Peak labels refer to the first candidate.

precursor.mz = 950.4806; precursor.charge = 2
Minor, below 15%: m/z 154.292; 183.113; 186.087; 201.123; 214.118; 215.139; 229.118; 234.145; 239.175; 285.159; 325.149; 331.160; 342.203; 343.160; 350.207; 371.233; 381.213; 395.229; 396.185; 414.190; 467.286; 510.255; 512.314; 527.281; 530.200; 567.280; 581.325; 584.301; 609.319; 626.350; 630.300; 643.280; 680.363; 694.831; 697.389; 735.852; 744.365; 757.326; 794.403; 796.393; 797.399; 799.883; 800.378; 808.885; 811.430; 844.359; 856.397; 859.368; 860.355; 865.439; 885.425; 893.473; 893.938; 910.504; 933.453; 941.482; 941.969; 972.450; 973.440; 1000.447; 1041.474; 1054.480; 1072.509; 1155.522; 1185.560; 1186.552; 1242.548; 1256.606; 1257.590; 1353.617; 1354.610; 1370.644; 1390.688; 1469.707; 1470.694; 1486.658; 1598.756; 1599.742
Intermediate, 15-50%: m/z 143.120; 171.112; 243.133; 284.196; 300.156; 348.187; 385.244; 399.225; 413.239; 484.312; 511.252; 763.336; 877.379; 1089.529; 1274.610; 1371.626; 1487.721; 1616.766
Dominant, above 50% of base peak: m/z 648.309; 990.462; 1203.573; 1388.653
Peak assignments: 143.120 (a2); 171.112 (b2); 186.087 (int. NA); 201.123 (int. EV-CO); 214.118 (int. VN); 215.139 (int. IE-CO); 229.118 (int. EV); 234.145 (y2); 243.133 (int. IE); 284.196 (b3); 300.156 (int. GIE); 325.149 (int. EVN-H2O); 331.160 (y3-NH3); 342.203 (int. IEV); 343.160 (int. EVN); 348.187 (y3); 385.244 (a4); 395.229 (b4-H2O); 399.225 (int. GIEV); 413.239 (b4); 511.252 (y4); 530.200 (int. NDHY); 609.319 (b6-NH3); 626.350 (b6); 630.300 (y5-H2O); 648.309 (y5); 680.363 (b7-NH3); 694.831 (y12^2); 697.389 (b7); 735.852 (y13-NH3^2); 744.365 (y13^2); 763.336 (y6); 794.403 (b8-NH3); 799.883 (y14-H2O^2); 800.378 (y14-NH3^2); 808.885 (y14^2); 811.430 (b8); 859.368 (y7-H2O); 860.355 (y7-NH3); 877.379 (y7); 885.425 (y16-NH3^2); 893.473 (b9-NH3); 893.938 (y16^2); 910.504 (b9); 941.482 (parent-H2O^2); 941.969 (parent-NH3^2); 972.450 (y8-H2O); 973.440 (y8-NH3); 990.462 (y8); 1072.509 (y9-NH3); 1089.529 (y9); 1185.560 (y10-H2O); 1186.552 (y10-NH3); 1203.573 (y10); 1256.606 (y11-H2O); 1257.590 (y11-NH3); 1274.610 (y11); 1370.644 (y12-H2O); 1371.626 (y12-NH3); 1388.653 (y12); 1469.707 (y13-H2O); 1470.694 (y13-NH3); 1487.721 (y13); 1598.756 (y14-H2O); 1599.742 (y14-NH3); 1616.766 (y14)
First choice: IGIEVNANVLNDHYNSK - 99%
Mods: none; Molecular formula: C82H130N24O28; Mass error: -1.0 ppm; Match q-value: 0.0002; Source protein: Major outer membrane protein OmpA (PBR_1963, D8DWD3)

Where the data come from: The sample was obtained from Segatella baroniae B14. Conditions of this sample: strain: B14; material: cells; medium: M2-B. Protease for the digest: trypsin. MS/MS on Q Exactive HF, fragmentation by HCD.